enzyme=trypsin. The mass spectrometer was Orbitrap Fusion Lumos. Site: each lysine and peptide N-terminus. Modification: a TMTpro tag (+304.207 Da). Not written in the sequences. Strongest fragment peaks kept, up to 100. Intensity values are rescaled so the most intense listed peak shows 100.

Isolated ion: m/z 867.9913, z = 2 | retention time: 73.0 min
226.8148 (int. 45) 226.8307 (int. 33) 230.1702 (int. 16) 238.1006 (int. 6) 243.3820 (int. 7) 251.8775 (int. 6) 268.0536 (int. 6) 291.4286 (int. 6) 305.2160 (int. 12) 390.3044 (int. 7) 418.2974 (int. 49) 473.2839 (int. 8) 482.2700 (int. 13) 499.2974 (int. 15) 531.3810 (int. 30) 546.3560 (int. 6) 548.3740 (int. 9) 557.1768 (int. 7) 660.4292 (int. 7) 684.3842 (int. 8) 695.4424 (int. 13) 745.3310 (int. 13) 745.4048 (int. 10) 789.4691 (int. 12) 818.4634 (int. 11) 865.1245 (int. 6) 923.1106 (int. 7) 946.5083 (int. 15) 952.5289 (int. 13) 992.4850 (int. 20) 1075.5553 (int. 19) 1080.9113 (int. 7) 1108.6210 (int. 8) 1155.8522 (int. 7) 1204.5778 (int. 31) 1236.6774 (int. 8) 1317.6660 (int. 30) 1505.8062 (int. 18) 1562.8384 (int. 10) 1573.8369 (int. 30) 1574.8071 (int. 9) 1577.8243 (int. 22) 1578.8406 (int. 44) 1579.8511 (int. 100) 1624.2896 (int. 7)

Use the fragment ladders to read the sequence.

Precursor m/z = 867.9913, charge = 2+, neutral mass = 1733.968 Da.

y ladder, read from the C-terminal end, beginning with water plus a proton (19.018):
y? 499.2974: +480.2796 = a gap, not read here
y? 684.3842: +185.0868 = possibly A + N, or G + Q (order not shown)
y? 946.5083: +262.1241 = possibly V + Y (order not shown)
y? 1075.5553: +129.0470 = E
y? 1317.6660: +242.1107 = possibly E + L/I, or N + Q (order not shown)
Step from the last y ion to MH+: 417.31 = L/I with the terminal +304.21

b ladder as read from the N-terminus, with a proton (1.007) as the base:
b1 418.2974: +417.2901 = L/I with the terminal +304.21
b2 531.3810: +113.0836 = L/I
b3 660.4292: +129.0482 = E
b4 789.4691: +129.0399 = E
b5 952.5289: +163.0598 = Y
b? 1108.6210: +156.0921 = possibly R, or G + V (order not shown)
b? 1236.6774: +128.0564 = Q
Going from the last b ion to the whole peptide (MH+ minus water): 480.29 = a gap, not read here

b 952.5289 plus y 684.3842 differs from the neutral mass plus two protons by 99.07 = V
b 1108.6210 plus y 684.3842 differs from the neutral mass plus two protons by 57.02 = G

That gives LLEEYVGQ<gap 480.2796>; these steps do not settle the rest. I and L are not distinguished.

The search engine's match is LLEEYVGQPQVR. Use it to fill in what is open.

Gap 480.2796 -> PQVR (480.281)
Its calculated mass is 1733.964 Da, and the precursor gives 1733.968.

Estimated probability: 99%
Labelled peaks: 499.2974 [y(4)]; 684.3842 [y(6)]; 946.5083 [y(8)]; 1075.5553 [y(9)]; 1204.5778 [y(10)]; 1317.6660 [y(11)]; 418.2974 [b(1)]; 531.3810 [b(2)]; 660.4292 [b(3)]; 789.4691 [b(4)]; 952.5289 [b(5)]; 1108.6210 [b(7)]; 1236.6774 [b(8)]; 482.2700 [y(4)-NH3]; 390.3044 [a(1)]; 305.2160 [cleaved tag]